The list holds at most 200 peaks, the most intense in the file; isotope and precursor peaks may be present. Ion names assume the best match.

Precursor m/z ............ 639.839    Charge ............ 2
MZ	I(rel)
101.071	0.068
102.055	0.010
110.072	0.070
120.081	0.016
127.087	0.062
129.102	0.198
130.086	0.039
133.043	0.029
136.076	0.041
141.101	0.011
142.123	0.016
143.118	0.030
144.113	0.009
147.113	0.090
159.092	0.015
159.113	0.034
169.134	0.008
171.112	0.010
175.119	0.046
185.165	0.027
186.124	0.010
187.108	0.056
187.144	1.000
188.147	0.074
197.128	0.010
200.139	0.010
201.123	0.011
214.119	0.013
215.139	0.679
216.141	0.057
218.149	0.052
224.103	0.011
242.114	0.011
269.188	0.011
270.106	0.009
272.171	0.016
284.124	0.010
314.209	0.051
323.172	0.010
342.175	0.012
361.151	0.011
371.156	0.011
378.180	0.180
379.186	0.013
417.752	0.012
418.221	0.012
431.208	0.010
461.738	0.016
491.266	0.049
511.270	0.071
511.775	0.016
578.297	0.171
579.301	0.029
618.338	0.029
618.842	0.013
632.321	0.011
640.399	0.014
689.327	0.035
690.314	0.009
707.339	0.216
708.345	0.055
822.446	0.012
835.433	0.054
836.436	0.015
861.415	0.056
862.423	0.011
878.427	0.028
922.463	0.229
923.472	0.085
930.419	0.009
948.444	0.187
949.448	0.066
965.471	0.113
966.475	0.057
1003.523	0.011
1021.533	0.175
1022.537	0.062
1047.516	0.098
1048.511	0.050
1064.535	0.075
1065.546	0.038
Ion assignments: nothing assigned
Candidate: unknown
Precursor neutral mass: 1277.663 Da

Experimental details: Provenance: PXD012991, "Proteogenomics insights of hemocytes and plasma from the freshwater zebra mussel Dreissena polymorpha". Species: Dreissena polymorpha. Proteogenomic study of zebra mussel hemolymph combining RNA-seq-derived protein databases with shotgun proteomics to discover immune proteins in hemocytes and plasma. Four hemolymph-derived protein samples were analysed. Proteolytic enzyme: trypsin. Which instrument? Q Exactive.